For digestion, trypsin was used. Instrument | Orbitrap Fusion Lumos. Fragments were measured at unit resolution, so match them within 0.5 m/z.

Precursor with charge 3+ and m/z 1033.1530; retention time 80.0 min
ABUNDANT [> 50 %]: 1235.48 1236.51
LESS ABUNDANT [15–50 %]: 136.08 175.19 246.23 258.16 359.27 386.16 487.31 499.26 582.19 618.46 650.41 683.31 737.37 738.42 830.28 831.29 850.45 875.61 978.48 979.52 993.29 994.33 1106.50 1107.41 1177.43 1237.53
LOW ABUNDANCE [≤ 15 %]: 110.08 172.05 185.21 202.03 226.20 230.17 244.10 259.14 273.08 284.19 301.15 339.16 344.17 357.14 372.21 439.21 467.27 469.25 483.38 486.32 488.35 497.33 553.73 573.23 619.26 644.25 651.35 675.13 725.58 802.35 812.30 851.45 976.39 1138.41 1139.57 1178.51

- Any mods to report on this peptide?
  Yes. Modification(s): carbamidomethylation on C20.

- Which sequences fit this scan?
  NSGAHDTFYIASNAGNELPC[+57.0215]QLSYQLAR
ID confidence: firm, 99%

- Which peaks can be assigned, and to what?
  1235.48 [y10], 618.46 [y10 2+], 993.29 [b9], 737.37 [y6], 994.33 [b9 13C], 1106.50 [b10], 850.45 [y7], 136.08 [immonium Y], 1107.41 [b10 13C], 175.19 [y1], 830.28 [b8], 487.31 [y4], 978.48 [y8], 683.31 [b7], 246.23 [y2], 738.42 [y6 13C], 359.27 [y3], 650.41 [y5], 582.19 [b6], 1177.43 [b11], 875.61 [b17 2+], 244.10 [y4 2+], 851.45 [y7 13C], 725.58 [b14 2+], 497.33 [b9 2+], 553.73 [b10 2+], 812.30 [b8-H2O], 202.03 [b2], 467.27 [b5], 1178.51 [b11 13C], 1138.41 [y9], 110.08 [immonium H], 439.21 [a5], 976.39 [b9-NH3], 1139.57 [y9 13C], 651.35 [y5 13C], 469.25 [y4-H2O]

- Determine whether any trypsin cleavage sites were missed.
  Zero.